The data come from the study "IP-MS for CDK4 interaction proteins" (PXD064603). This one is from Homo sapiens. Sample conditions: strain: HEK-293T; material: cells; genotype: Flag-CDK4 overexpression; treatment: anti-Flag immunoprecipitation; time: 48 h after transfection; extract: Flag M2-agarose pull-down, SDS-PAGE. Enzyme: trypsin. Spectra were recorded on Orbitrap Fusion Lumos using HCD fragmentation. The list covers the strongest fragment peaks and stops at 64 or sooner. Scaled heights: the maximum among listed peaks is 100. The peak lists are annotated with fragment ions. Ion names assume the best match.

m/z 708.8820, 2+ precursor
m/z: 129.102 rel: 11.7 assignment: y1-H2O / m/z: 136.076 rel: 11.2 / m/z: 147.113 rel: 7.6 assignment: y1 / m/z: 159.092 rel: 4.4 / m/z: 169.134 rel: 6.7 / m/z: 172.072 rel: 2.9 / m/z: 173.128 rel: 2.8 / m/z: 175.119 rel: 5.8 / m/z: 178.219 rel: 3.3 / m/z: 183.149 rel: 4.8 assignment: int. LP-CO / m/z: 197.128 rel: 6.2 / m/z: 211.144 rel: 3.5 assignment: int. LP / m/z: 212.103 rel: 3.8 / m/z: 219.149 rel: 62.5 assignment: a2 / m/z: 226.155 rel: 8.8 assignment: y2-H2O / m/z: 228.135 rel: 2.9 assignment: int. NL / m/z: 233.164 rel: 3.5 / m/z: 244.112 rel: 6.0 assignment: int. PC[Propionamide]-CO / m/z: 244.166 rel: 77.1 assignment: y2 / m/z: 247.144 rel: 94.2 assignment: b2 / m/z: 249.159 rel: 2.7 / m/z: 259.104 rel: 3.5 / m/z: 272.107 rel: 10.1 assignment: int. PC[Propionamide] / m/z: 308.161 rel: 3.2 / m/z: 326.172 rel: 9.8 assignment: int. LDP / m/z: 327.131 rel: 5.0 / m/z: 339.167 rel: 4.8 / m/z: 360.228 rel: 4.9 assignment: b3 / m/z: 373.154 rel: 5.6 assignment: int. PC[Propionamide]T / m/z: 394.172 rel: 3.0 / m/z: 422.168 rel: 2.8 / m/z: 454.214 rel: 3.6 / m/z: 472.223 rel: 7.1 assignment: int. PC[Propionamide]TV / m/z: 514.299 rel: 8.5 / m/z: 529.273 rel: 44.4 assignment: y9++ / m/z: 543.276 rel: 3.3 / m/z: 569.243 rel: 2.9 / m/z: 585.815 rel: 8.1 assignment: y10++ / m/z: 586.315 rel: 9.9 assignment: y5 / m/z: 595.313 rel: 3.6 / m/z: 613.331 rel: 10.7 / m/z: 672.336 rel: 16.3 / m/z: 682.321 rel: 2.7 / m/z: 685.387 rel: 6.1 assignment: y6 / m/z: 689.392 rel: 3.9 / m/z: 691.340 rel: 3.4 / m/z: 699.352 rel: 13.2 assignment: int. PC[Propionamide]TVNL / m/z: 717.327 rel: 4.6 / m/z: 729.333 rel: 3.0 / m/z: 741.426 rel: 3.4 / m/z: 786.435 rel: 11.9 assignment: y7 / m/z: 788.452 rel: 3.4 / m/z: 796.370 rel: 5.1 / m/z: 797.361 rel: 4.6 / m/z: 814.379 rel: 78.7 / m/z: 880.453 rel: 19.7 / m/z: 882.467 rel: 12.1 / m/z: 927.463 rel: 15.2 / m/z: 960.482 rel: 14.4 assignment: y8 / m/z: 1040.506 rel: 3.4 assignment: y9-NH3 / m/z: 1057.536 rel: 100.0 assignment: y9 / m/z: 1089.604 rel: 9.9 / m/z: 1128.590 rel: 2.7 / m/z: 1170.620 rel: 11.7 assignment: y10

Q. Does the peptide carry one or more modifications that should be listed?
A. Yes. To be listed: propionamide on C5.

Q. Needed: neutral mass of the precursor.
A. Subtract 1.00728 from the m/z and multiply the result by 2: 1415.749 Da.

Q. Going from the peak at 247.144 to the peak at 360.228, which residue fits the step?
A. A gap of 113.084 fits leucine or isoleucine (L/I), residue mass 113.084.

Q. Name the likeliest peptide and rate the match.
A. VFLPC[Propionamide]TVNLDPK
Estimated probability: 0.90

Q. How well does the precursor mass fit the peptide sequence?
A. We calculate m/z 708.8814, so the error is +0.8 ppm.

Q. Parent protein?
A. Kinase D-interacting substrate of 220 kDa (KIDINS220, Q9ULH0), residues 1046 to 1057.